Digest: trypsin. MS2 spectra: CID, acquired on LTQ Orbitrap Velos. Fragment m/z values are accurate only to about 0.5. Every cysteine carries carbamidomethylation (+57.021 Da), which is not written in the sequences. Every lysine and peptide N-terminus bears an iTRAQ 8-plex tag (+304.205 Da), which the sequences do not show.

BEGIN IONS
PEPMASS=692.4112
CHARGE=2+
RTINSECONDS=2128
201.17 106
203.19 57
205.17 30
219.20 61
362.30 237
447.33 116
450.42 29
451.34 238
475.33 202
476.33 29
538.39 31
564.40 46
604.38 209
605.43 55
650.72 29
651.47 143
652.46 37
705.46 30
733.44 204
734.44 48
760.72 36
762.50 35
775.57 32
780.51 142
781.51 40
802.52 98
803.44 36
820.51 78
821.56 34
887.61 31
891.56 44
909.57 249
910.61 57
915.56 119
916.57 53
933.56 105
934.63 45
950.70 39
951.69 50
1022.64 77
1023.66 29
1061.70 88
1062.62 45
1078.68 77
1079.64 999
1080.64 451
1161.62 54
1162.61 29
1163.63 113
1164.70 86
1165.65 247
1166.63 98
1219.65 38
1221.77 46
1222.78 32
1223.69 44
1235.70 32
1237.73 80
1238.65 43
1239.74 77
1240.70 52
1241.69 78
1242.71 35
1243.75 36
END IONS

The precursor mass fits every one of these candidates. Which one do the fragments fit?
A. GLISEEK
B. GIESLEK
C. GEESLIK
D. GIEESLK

GIEESLK, candidate D. The counts of b and y ions that match are 6 for A, 8 for B, 7 for C and 12 for D.

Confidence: 90%
Marked peaks:
451.34 y1
564.40 y2
651.47 y3
780.51 y4
909.57 y5
1022.64 y6
362.30 b1
475.33 b2
604.38 b3
733.44 b4
820.51 b5
933.56 b6
762.50 y4-H2O
891.56 y5-H2O
802.52 b5-H2O
915.56 b6-H2O
447.33 a2
705.46 a4
476.33 b2 isotope
605.43 b3 isotope
652.46 y3 isotope
734.44 b4 isotope
781.51 y4 isotope
803.44 b5-H2O isotope
821.56 b5 isotope
910.61 y5 isotope
916.57 b6-H2O isotope
934.63 b6 isotope
1023.66 y6 isotope